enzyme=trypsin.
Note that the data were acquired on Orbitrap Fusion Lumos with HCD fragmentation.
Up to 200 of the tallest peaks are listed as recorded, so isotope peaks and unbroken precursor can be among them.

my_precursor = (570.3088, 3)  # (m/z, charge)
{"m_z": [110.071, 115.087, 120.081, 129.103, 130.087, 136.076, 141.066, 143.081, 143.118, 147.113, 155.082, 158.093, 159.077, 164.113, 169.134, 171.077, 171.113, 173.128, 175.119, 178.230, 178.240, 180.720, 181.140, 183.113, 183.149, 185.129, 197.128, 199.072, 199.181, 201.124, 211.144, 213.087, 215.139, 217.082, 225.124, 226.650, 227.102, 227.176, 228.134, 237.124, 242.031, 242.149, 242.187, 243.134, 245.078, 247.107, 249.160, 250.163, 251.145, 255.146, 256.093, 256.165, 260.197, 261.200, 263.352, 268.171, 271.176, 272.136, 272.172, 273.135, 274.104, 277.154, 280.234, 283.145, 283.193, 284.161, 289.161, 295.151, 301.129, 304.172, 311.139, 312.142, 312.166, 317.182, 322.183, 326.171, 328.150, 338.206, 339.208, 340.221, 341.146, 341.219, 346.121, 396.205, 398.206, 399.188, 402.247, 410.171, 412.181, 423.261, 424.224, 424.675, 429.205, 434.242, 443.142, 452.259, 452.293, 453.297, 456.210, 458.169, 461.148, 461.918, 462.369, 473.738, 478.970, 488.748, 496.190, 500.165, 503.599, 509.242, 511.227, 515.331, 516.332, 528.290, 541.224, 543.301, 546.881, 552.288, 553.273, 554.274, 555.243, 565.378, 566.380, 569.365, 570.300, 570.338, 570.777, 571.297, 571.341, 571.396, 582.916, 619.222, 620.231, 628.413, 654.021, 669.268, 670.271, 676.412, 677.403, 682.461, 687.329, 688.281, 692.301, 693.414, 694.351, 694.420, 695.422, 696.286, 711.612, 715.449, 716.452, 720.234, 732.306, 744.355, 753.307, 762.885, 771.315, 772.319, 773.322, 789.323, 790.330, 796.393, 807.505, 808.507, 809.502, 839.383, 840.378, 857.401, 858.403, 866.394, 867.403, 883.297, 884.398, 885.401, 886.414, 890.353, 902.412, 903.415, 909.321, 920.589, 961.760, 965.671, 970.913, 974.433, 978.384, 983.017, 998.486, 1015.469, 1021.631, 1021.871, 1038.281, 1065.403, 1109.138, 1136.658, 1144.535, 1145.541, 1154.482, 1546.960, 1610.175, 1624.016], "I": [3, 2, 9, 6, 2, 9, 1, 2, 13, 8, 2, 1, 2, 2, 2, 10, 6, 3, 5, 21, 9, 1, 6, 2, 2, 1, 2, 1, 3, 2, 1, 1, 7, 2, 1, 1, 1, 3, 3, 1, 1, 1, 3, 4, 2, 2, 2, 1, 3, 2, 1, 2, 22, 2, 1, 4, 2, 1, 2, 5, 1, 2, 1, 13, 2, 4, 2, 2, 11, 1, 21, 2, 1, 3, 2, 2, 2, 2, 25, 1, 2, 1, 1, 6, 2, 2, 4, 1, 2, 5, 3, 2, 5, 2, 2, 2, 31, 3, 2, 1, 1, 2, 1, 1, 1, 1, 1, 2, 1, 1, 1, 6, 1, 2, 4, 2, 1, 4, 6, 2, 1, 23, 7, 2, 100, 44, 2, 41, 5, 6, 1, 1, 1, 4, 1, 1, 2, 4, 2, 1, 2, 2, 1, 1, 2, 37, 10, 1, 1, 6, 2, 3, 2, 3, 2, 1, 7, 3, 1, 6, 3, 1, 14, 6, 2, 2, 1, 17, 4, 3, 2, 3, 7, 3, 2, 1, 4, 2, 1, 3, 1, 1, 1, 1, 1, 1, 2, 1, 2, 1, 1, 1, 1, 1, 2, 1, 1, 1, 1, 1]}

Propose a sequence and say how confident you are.
1) GLGTDEDTLIEILASR[Label:13C(6)] (prob. 99%)

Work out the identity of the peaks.
  181.140 y1 +R[Label:13C(6)]
  268.171 y2 +S
  339.208 y3 +A
  452.293 y4 +L
  226.650 y4^2+
  565.378 y5 +I
  283.193 y5^2+
  694.420 y6 +E
  807.505 y7 +I
  920.589 y8 +L
  1021.631 y9 +T
  1136.658 y10 +D
  171.113 b2 +GL
  228.134 b3 +G
  688.281 b7
  789.323 b8 +T
  902.412 b9 +L
  1144.535 b11 +IE
  164.113 y1-NH3
  250.163 y2-H2O
  251.145 y2-NH3
  322.183 y3-NH3
  676.412 y6-H2O
  555.243 b6-H2O
  670.271 b7-H2O
  771.315 b8-H2O
  884.398 b9-H2O
  143.118 a2
  256.093 internal GTD-H2O
  274.104 internal GTD
  453.297 y4 M+1
  566.380 y5 M+1
  695.422 y6 M+1
  772.319 b8-H2O M+1
  773.322 b8-H2O M+2
  790.330 b8 M+1
  808.507 y7 M+1
  885.401 b9-H2O M+1
  903.415 b9 M+1
  1145.541 b11 M+1

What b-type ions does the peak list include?
b2, b3, b7, b8, b9 and b11.